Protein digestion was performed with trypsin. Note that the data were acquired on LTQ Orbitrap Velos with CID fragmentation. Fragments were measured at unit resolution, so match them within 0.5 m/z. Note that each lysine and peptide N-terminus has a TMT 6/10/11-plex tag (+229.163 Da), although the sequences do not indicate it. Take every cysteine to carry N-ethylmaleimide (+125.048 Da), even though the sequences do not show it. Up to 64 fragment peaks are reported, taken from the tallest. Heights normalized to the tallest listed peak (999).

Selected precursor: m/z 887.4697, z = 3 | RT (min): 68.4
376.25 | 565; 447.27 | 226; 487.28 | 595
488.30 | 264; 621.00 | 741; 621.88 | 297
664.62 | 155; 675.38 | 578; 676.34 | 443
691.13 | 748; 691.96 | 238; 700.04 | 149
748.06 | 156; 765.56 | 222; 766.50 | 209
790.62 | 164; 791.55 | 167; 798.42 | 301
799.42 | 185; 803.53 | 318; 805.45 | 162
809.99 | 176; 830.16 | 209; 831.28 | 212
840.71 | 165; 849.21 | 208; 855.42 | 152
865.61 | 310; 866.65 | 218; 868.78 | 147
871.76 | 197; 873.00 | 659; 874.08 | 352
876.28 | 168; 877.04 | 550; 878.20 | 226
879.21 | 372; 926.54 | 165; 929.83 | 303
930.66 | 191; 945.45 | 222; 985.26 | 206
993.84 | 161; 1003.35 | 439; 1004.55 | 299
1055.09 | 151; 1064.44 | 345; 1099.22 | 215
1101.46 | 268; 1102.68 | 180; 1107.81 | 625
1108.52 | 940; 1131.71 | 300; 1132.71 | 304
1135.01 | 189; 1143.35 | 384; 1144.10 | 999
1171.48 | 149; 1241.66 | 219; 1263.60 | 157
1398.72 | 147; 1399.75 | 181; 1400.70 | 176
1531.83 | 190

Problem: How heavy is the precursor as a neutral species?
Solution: By the relation M = (m/z − 1.00728) × 3, M is 2659.387 Da.

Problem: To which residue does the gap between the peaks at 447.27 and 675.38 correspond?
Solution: A gap of 228.11 fits cysteine (C) with N-ethylmaleimide, residue mass 228.06.

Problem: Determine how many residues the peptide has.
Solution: Number of residues: 20.

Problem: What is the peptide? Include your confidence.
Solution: ASVPTIQDQASAMQLSQCAK - very strong

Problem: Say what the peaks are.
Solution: {"b12-18^2": 691.13, "b10^2": 621.00, "b18^2": 1107.81, "b3": 487.28, "y3": 675.38, "y1": 376.25, "b15-18^2": 877.04, "y6": 1003.35, "b19^2": 1143.35, "y4": 803.53, "b16^2": 929.83, "b6": 798.42, "y7": 1131.71, "b3 iso1": 488.30, "y2": 447.27, "b13^2": 765.56, "b6 iso1": 799.42, "b7": 926.54, "b17^2": 993.84, "b11^2": 664.62, "b12^2": 700.04, "b12": 1398.72}

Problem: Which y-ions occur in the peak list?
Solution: y1, y2, y3, y4, y6 and y7.